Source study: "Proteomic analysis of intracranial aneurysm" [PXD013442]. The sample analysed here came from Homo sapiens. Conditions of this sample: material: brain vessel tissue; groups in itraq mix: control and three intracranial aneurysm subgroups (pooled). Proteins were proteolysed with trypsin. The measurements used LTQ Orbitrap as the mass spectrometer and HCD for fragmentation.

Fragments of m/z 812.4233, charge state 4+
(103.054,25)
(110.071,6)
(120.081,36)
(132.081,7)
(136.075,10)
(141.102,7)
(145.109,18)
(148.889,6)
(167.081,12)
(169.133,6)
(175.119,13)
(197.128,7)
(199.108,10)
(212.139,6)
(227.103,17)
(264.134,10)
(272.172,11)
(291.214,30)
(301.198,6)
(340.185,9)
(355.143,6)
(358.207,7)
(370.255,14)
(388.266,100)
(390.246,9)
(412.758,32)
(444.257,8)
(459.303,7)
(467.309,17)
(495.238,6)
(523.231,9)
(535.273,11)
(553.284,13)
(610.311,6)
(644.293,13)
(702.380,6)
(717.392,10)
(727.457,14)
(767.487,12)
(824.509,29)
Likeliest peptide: (+144.10)-THTC(+57.02)PPC(+57.02)PAPELLGGPSVFLFPPK(+114.03)PK(+144.10)
Est. probability: 40%
Alternative assignments: other (confidence 60%)
Labelled peaks:
291.214: y1 +K(+144.10)
388.266: y2 +P
727.457: y4 +PK(+114.03)
824.509: y5 +P
412.758: y5(2+)
644.293: b4
199.108: internal PE-28
227.103: internal PE
355.143: internal C(+57.02)PP
523.231: internal PPC(+57.02)PA
110.071: imm. H
120.081: imm. F
145.109: tag ion